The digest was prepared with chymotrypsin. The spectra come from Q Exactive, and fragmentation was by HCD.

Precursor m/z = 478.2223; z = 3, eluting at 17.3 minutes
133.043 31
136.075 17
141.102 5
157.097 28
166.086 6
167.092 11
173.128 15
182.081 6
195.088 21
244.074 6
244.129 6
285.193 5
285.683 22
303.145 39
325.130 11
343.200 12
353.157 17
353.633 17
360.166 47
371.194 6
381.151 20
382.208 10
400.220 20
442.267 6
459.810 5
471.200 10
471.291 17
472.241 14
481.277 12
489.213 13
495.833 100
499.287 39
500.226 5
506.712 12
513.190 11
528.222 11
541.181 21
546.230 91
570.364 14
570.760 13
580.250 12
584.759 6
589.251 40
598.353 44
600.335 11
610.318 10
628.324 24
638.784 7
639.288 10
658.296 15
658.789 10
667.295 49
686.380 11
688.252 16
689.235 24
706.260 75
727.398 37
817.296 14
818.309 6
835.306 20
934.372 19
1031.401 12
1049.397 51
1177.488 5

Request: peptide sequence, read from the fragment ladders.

Taking the precursor at m/z 478.2223 with its charge of 3+, we get a neutral mass of 1431.645 Da.

Stepping through the y ions from the C-terminus, beginning from water plus a proton (19.018):
y1 166.086: +147.068 = F
y2 303.145: +137.059 = H
y3 360.166: +57.021 = G
y4 489.213: +129.047 = E
y5 546.230: +57.017 = G
y6 706.260: +160.030 = C(+57.02)
y7 835.306: +129.046 = E
y8 934.372: +99.066 = V
y9 1049.397: +115.025 = D
y10 1177.488: +128.091 = K
Delta (MH+ - last y): 255.16 = a gap (could be R + V, in either order)

b-ion ladder, read starting at the N-terminus, from a single proton (1.007):
b(n) 157.097: +156.090 = a gap (could be R, or G + V, in either order)
b(n) 499.287: +342.190 = a gap (could be R + W, in either order)
b(n) 598.353: +99.066 = V
b(n) 727.398: +129.045 = E

Across the two ladders, b 157.097 to the complement of y 1177.488: 99.07 = V

Result: <gap 156.090>VKDVEC[+57.0215]GEGHF, incomplete where a mass is shown.

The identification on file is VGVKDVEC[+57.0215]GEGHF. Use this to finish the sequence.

Gap 156.090 -> VG (156.090)
Peptide mass: 1431.645 Da (calculated).

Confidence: 0.99
Interpreted peaks:
166.086: y1 +F
303.145: y2 +H
360.166: y3 +G
489.213: y4 +E
546.230: y5 +G
706.260: y6 +C[+57.0215]
353.633: y6++
835.306: y7 +E
934.372: y8 +V
1049.397: y9 +D
1177.488: y10 +K
589.251: y10++
638.784: y11++ +V
667.295: y12++ +G
157.097: b2 +VG
499.287: b5 +VKD
598.353: b6 +V
727.398: b7 +E
471.200: y4-H2O
528.222: y5-H2O
688.252: y6-H2O
817.296: y7-H2O
580.250: y10-H2O++
658.296: y12-H2O++
481.277: b5-H2O
471.291: a5
570.364: a6
167.092: internal-GH-CO
195.088: internal-GH
244.129: internal-KD
285.193: internal-GVK
381.151: internal-GEGH
400.220: internal-GVKD
442.267: internal-VKDV
472.241: internal-KDVE
133.043: C(cam) immonium